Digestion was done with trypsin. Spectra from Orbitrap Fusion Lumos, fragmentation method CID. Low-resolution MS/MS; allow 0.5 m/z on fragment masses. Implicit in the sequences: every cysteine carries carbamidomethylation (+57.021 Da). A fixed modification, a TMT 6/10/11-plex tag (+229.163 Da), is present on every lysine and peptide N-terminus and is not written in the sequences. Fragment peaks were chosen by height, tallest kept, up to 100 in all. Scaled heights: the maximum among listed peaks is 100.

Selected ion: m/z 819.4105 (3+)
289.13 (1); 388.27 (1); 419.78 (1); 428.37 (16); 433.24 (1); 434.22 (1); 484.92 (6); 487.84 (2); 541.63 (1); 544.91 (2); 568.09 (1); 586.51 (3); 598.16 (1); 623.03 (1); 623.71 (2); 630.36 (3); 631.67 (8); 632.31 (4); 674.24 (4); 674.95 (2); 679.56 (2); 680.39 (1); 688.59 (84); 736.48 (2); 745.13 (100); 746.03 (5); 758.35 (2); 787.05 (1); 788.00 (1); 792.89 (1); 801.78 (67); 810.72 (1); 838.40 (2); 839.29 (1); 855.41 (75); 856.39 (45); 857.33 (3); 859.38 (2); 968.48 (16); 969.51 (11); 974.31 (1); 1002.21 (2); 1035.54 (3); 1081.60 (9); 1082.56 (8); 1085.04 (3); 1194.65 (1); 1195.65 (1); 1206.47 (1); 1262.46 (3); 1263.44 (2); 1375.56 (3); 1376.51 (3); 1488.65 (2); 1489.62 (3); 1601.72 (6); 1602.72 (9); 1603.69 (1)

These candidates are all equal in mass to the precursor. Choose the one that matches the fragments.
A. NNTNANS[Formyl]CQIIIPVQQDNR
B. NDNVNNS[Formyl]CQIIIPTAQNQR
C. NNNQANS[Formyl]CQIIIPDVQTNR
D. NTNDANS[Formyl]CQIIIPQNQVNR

Answer: D (NTNDANS[Formyl]CQIIIPQNQVNR). Tally of matched b and y ions: 10 for A, 1 for B, 1 for C and 20 for D.

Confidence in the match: 85%
Labelled peaks:
ion	m/z
b11++	745.13
b10++	688.59
y7	855.41
b12++	801.78
y7++	428.37
y8	968.48
y8 13C	969.51
y9	1081.60
b9++	631.67
y9 13C	1082.56
y8++	484.92
b12	1601.72
b4	674.24
y5	630.36
b9	1262.46
b10	1375.56
b9 13C	1263.44
b7++	487.84
b6	859.38
b11	1488.65
y10	1194.65
y10 13C	1195.65